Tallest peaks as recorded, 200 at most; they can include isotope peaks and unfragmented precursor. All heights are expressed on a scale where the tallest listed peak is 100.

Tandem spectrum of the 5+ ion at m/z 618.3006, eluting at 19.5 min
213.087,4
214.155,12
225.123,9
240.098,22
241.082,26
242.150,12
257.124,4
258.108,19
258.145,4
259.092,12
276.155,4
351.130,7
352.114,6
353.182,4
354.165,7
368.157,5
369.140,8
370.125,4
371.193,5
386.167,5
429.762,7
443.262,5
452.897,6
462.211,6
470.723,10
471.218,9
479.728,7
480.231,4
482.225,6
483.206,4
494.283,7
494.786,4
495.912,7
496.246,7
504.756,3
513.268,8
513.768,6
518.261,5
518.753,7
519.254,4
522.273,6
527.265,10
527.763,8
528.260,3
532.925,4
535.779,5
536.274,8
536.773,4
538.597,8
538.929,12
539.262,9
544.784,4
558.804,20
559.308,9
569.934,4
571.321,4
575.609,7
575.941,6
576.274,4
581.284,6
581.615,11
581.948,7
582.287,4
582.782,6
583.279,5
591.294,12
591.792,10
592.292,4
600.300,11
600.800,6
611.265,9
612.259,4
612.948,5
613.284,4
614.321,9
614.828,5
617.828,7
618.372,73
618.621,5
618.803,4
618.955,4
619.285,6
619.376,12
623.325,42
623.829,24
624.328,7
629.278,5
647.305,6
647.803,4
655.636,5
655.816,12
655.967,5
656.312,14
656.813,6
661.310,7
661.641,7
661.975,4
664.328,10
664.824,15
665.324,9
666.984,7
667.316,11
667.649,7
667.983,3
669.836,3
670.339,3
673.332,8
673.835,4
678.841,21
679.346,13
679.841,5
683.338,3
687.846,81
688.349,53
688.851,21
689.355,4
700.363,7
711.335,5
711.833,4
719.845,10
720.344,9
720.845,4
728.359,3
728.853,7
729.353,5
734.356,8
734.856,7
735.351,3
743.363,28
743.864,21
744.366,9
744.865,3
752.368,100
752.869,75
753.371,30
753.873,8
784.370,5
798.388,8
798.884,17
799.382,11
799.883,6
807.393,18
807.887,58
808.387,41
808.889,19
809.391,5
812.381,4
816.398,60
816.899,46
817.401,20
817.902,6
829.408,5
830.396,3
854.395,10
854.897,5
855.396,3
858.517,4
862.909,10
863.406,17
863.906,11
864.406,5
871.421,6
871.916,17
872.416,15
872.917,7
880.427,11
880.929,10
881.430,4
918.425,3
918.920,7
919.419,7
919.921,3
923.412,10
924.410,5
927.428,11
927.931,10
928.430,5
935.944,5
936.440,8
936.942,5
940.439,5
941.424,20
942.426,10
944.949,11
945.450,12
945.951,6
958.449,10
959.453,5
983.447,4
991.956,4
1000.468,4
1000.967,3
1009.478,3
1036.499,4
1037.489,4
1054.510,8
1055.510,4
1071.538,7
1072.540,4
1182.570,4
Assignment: QLEEEKNSLQEQQEEEEEARKNLEK
Match probability: 0.99
Next best: nothing close
Mods: none; Molecular formula: C126H207N37O53; Precursor error: +0.8 ppm; Share of listed intensity explained: 70%; Bonds covered: 16 of 24; Source protein: Myosin-10 (MYH10, P35580); Residues: 1340-1364; Organism: Homo sapiens; Observed mass: 3086.467 Da
Fragment ions: 214.155 -> a2; 225.123 -> b2-NH3; 240.098 -> internal-QE-H2O; 241.082 -> internal-EE-H2O; 242.150 -> b2; 257.124 -> internal-QQ; 258.108 -> internal-QE; 258.145 -> y2-H2O; 259.092 -> internal-EE; 276.155 -> y2; 353.182 -> b3-H2O; 354.165 -> b3-NH3; 368.157 -> internal-QEQ-H2O; 371.193 -> b3; 386.167 -> internal-QEQ; 429.762 -> y7++; 443.262 -> internal-KNSL; 470.723 -> b8-H2O++; 471.218 -> b8-NH3++; 479.728 -> b8++; 480.231 -> b8++ isotope; 482.225 -> b4-H2O; 483.206 -> b4-NH3; 494.283 -> y8++; 494.786 -> y8++ isotope; 527.265 -> b9-H2O++; 527.763 -> b9-H2O++ isotope; 528.260 -> b9-H2O++ 2nd isotope; 536.274 -> b9++; 536.773 -> b9++ isotope; 558.804 -> y9++; 559.308 -> y9++ isotope; 591.294 -> b10-H2O++; 591.792 -> b10-H2O++ isotope; 592.292 -> b10-H2O++ 2nd isotope; 600.300 -> b10++; 600.800 -> b10++ isotope; 611.265 -> b5-H2O; 614.321 -> y10-H2O++; 614.828 -> y10-H2O++ isotope; 623.325 -> y10++; 623.829 -> y10++ isotope; 624.328 -> y10++ 2nd isotope; 629.278 -> b5; 655.816 -> b11-H2O++; 656.312 -> b11-NH3++; 656.813 -> b11-NH3++ isotope; 664.824 -> b11++; 665.324 -> b11++ isotope; 678.841 -> y11-H2O++; 679.346 -> y11-H2O++ isotope; 679.841 -> y11-H2O++ 2nd isotope; 687.846 -> y11++; 688.349 -> y11++ isotope; 688.851 -> y11++ 2nd isotope; 689.355 -> y11++ 3rd isotope; 719.845 -> b12-H2O++; 720.344 -> b12-H2O++ isotope; 720.845 -> b12-H2O++ 2nd isotope; 728.853 -> b12++; 729.353 -> b12++ isotope; 743.363 -> y12-H2O++; 743.864 -> y12-H2O++ isotope; 744.366 -> y12-H2O++ 2nd isotope; 744.865 -> y12-H2O++ 3rd isotope; 752.368 -> y12++; 752.869 -> y12++ isotope; 753.371 -> y12++ 2nd isotope; 753.873 -> y12++ 3rd isotope; 784.370 -> b13-NH3++; 807.393 -> y13-H2O++; 807.887 -> y13-NH3++; 808.387 -> y13-NH3++ isotope; 808.889 -> y13-NH3++ 2nd isotope; 809.391 -> y13-NH3++ 3rd isotope; 816.398 -> y13++; 816.899 -> y13++ isotope; 817.401 -> y13++ 2nd isotope; 817.902 -> y13++ 3rd isotope; 854.395 -> b7-NH3; 855.396 -> b7-NH3 isotope; 858.517 -> y7; 871.421 -> b7; 871.916 -> y14-NH3++; 872.416 -> y14-NH3++ isotope; 872.917 -> y14-NH3++ 2nd isotope; 880.427 -> y14++; 880.929 -> y14++ isotope; 881.430 -> y14++ 2nd isotope; 935.944 -> y15-H2O++; 936.440 -> y15-NH3++; 936.942 -> y15-NH3++ isotope; 940.439 -> b8-H2O; 941.424 -> b8-NH3; 942.426 -> b8-NH3 isotope; 944.949 -> y15++; 945.450 -> y15++ isotope; 945.951 -> y15++ 2nd isotope; 958.449 -> b8; 959.453 -> b8 isotope; 1000.468 -> y16-NH3++; 1000.967 -> y16-NH3++ isotope; 1054.510 -> b9-NH3; 1055.510 -> b9-NH3 isotope; 1071.538 -> b9; 1072.540 -> b9 isotope; 1182.570 -> b10-NH3

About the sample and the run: The origin of the sample is Homo sapiens. Conditions of this sample: strain: HEK293T; material: cells; treatment: MAGED2 wild type bait; genotype: MAGED2 wild type. Digestion enzyme: trypsin. Spectra were acquired by HCD fragmentation.